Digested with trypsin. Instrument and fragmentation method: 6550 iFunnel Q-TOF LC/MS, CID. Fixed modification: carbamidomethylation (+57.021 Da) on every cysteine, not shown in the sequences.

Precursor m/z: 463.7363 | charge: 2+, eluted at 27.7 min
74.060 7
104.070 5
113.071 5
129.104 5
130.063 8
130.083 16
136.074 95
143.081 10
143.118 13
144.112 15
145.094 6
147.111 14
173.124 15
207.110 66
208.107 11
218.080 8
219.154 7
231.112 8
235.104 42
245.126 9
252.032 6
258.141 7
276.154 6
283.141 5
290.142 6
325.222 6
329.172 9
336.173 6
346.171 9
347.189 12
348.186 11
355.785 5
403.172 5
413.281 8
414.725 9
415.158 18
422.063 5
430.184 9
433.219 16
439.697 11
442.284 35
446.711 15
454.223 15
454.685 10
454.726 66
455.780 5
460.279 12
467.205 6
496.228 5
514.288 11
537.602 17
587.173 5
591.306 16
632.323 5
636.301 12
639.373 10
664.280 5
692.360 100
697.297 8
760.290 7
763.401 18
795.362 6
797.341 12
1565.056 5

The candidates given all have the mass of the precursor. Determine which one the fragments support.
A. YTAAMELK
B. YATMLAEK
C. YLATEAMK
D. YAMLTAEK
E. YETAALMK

It is B, YATMLAEK. Series b and y, matched ions: 3 for A, 9 for B, 4 for C, 6 for D and 2 for E.

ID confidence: near certain
Annotated peaks: y1 = 147.111, y2 = 276.154, y3 = 347.189, y4 = 460.279, y5 = 591.306, y6 = 692.360, y7 = 763.401, b2 = 235.104, b4 = 467.205, y1-NH3 = 130.083, y2-H2O = 258.141, a2 = 207.110, p-H2O^2+ = 454.726, imm(T) = 74.060, imm(Y) = 136.074